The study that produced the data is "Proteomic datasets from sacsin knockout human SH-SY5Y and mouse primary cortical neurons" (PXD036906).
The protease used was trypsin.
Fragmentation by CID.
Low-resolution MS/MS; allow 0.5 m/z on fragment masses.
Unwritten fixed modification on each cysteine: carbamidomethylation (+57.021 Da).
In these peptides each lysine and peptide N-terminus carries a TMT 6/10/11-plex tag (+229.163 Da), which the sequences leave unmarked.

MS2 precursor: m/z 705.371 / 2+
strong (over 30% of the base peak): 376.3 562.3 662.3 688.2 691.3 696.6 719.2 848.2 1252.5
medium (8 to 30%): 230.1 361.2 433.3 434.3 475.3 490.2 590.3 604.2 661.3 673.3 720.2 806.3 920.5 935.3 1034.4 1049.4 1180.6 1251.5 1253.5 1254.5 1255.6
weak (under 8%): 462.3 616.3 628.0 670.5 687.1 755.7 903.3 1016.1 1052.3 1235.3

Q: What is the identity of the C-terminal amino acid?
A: K = lysine.

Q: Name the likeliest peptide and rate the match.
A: MENDESVK (secure)

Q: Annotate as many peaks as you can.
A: {"361.2": "b(1)", "376.3": "y(1)", "462.3": "a(2)", "475.3": "y(2)", "490.2": "b(2)", "562.3": "y(3)", "604.2": "b(3)", "673.3": "y(4)-H2O", "691.3": "y(4)", "696.6": "precursor-H2O²⁺", "719.2": "b(4)", "720.2": "b(4) M+1", "806.3": "y(5)", "848.2": "b(5)", "903.3": "y(6)-NH3", "920.5": "y(6)", "935.3": "b(6)", "1034.4": "b(7)", "1049.4": "y(7)"}

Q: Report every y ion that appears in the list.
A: y1, y2, y3, y4, y5, y6 and y7.

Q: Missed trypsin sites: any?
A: No missed cleavages.

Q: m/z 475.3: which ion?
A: m/z 475.3 represents y(2), namely the last 2 residues (VK), charge 1+.